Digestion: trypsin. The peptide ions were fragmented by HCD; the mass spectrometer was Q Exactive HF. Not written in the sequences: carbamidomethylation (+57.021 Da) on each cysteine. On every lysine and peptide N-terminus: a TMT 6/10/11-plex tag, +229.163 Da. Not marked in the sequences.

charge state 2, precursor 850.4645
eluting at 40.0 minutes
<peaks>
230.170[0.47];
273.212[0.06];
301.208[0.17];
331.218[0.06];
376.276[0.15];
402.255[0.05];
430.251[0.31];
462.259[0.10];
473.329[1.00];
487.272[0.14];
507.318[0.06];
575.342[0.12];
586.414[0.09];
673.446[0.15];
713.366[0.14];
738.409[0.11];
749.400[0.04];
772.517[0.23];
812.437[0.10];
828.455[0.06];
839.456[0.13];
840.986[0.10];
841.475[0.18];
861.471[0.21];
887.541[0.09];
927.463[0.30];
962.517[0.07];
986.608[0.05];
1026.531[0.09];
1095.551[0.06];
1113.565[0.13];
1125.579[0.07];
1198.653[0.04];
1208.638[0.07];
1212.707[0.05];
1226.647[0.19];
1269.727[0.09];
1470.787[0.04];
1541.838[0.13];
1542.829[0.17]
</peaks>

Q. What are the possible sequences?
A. TMLYTPQEMK
P(correct): 0.99

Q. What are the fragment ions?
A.
whole tag	230.17
b_1	331.22
y_1	376.28
b_2	462.26
y_2	507.32
b_3	575.34
b_4	738.41
b_5	839.46
y_5	861.47
y_6	962.52
y_7	1125.58